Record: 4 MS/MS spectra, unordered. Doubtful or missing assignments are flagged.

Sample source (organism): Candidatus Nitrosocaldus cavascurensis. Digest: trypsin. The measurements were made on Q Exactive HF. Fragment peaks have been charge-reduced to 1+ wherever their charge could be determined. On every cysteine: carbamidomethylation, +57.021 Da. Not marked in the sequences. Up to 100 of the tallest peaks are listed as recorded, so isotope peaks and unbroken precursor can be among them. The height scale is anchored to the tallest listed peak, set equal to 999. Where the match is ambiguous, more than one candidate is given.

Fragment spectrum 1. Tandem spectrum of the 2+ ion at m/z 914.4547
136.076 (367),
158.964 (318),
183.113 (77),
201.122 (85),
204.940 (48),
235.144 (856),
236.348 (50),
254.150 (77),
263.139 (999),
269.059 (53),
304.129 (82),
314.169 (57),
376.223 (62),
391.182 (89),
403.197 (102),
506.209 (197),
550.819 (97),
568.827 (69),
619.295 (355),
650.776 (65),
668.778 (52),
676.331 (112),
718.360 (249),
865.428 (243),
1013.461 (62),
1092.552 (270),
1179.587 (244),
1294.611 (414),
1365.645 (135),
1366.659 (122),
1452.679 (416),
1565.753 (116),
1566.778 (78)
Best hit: YVISAN(deam)SGGLFVIDDEK - 0.99
Ion assignments: 391.182: y3; 506.209: y4; 619.295: y5; 718.360: y6; 865.428: y7; 1092.552: y10; 1179.587: y11; 1294.611: y12; 1365.645: y13; 1452.679: y14; 1565.753: y15; 263.139: b2; 376.223: b3; 235.144: a2; 183.113: internal IS-H2O; 201.122: internal IS; 136.076: imm(Y); 1366.659: y13 iso1

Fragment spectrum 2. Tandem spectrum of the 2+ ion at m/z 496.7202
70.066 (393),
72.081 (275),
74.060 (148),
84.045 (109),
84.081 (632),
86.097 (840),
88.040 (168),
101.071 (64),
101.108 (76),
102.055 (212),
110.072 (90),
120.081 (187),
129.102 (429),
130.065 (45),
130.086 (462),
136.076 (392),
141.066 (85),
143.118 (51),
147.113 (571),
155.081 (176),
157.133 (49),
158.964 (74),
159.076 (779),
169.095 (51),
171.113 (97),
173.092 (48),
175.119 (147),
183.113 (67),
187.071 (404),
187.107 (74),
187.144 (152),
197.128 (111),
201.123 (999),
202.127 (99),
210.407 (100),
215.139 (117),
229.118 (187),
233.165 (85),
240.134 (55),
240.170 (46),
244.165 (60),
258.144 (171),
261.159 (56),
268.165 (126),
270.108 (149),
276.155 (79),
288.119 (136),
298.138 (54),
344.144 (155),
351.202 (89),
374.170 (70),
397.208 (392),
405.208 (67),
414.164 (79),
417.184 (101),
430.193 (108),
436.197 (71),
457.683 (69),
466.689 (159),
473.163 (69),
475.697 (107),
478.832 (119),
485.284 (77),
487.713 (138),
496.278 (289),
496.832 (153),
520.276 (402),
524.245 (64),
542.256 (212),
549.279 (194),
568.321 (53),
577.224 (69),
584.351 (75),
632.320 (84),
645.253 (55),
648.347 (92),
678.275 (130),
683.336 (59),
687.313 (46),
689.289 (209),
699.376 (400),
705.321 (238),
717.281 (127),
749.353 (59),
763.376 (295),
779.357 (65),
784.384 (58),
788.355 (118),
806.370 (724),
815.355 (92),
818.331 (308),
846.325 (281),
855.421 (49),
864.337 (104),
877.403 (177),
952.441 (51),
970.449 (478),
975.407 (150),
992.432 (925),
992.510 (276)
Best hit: no peptide assigned

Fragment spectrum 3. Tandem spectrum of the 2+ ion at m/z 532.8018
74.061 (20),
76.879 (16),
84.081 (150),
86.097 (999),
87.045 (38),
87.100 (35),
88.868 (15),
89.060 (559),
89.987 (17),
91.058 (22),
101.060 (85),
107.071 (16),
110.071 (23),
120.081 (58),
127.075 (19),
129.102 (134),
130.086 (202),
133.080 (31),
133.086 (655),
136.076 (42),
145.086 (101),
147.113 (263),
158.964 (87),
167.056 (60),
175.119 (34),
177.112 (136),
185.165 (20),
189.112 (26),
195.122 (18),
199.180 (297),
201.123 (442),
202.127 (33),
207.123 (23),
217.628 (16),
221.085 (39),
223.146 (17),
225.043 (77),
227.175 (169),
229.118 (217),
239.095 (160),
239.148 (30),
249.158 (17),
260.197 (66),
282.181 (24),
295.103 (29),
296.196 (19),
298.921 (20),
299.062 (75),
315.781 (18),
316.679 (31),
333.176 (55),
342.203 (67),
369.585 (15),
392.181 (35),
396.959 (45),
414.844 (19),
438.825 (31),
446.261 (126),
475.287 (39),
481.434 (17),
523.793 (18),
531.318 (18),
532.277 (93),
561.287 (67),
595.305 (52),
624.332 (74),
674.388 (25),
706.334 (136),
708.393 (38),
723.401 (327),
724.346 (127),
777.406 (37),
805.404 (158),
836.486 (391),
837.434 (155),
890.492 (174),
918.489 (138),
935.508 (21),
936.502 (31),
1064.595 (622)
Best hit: DLIVNEVLK with a sodium ion in place of a proton (+21.982 Da) (unlocalised) - 0.90
Ion assignments: 147.113: y1; 260.197: y2; 624.332: y5; 723.401: y6; 836.486: y7; 475.287: y8++; 229.118: b2; 342.203: b3; 706.334: b6; 805.404: b7; 918.489: b8; 129.102: y1-H2O; 130.086: y1-NH3; 201.123: a2; 777.406: a7; 890.492: a8; 523.793: precursor-H2O++; 1064.595: precursor; 199.180: internal LI-CO; 227.175: internal LI; 84.081: imm(K-NH3); 86.097: imm(L/I); 87.100: imm(L/I) iso1; 202.127: a2 iso1

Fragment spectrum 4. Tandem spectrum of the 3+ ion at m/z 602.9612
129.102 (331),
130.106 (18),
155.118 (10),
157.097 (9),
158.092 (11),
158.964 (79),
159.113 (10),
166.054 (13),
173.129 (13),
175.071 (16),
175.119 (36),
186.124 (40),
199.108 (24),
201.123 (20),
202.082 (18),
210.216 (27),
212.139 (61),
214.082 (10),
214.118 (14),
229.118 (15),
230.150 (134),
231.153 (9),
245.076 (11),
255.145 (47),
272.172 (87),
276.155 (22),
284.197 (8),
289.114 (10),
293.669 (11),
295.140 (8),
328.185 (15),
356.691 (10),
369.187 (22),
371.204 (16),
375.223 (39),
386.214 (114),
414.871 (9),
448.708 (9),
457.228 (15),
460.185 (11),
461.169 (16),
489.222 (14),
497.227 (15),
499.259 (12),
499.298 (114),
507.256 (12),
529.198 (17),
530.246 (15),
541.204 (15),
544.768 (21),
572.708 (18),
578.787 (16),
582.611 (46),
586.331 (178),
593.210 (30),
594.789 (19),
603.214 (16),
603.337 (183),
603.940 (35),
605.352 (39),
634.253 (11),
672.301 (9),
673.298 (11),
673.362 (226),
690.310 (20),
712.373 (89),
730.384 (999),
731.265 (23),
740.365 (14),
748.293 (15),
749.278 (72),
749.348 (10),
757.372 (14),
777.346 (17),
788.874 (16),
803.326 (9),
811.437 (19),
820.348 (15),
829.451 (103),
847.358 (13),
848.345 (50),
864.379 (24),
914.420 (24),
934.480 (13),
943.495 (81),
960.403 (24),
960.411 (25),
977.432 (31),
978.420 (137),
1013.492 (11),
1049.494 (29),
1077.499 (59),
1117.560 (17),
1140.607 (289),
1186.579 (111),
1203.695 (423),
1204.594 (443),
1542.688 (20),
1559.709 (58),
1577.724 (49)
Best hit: TKPTN(deam)M(ox)SSNVGSSINPR - 0.80; else TKP(ox)TN(deam)MSSNVGSSINPR - 0.05
Same sequence; the site is what is uncertain.
Ion assignments, taking the likeliest candidate: 175.119: y1; 272.172: y2; 386.214: y3; 499.298: y4; 586.331: y5; 293.669: y5++; 673.362: y6; 730.384: y7; 829.451: y8; 943.495: y9; 1117.560: y11; 1577.724: y15; 230.150: b2; 690.310: b6; 777.346: b7; 864.379: b8; 978.420: b9; 158.092: y1-NH3; 255.145: y2-NH3; 369.187: y3-NH3; 712.373: y7-H2O; 356.691: y7-H2O++; 811.437: y8-H2O; 1013.492: y10-NH3; 507.256: y10-NH3++; 1559.709: y15-H2O; 212.139: b2-H2O; 672.301: b6-H2O; 847.358: b8-NH3; 914.420: b9-CH4SO; 960.411: b9-H2O; 530.246: b10-H2O++; 749.348: a7; 129.102: internal VG-CO; 157.097: internal VG; 173.129: internal SI-CO; 175.071: internal SS; 186.124: internal NV-CO; 199.108: internal PT; 201.123: internal SI; 202.082: internal SN; 214.118: internal NV; 289.114: internal SSN; 461.169: internal PTN(deam)M(ox); 130.106: internal VG-CO iso1; 231.153: b2 iso1